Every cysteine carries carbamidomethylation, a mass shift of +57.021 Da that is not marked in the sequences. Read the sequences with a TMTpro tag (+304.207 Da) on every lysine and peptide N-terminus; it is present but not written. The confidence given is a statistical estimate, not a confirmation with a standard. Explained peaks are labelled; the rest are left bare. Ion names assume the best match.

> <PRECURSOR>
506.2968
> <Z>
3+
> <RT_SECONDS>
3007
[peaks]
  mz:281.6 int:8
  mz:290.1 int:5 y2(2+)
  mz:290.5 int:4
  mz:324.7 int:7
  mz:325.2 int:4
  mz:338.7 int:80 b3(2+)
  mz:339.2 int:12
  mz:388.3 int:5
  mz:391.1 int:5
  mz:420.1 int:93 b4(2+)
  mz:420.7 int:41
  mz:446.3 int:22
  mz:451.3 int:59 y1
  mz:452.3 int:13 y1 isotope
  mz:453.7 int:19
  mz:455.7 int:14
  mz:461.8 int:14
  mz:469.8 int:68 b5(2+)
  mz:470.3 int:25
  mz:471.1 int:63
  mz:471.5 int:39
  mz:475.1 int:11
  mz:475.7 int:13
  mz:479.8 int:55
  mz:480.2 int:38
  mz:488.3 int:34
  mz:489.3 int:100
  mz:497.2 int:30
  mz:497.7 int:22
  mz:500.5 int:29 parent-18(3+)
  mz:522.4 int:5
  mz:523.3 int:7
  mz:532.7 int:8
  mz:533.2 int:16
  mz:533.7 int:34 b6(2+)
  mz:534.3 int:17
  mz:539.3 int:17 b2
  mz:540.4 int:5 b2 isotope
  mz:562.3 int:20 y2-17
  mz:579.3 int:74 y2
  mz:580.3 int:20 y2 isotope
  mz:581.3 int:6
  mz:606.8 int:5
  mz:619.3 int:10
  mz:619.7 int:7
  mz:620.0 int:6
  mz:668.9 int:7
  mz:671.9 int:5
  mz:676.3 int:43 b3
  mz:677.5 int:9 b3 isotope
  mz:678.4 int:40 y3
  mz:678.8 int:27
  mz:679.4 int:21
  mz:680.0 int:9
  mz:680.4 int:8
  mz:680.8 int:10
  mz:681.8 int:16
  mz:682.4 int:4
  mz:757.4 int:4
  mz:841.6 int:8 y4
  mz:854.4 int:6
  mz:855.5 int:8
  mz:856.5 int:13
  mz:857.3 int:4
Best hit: YAHYVQK 99%
Modifications: only the fixed ones
Error: -0.6 ppm
Cleavages seen: 5 of 6
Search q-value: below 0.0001
Protein: DUF3039 domain-containing protein (KY5_3102c, A0A291Q8J4)
Position in protein: 11-17

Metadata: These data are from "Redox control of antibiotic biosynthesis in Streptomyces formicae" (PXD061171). The sample derives from Streptomyces formicae. Recorded for this sample: material: whole-cell biomass; medium: SFM agar; time: 5 days growth. Protease: trypsin. Note that the data were acquired on Orbitrap Eclipse with CID fragmentation. Fragments were measured at unit resolution, so match them within 0.5 m/z.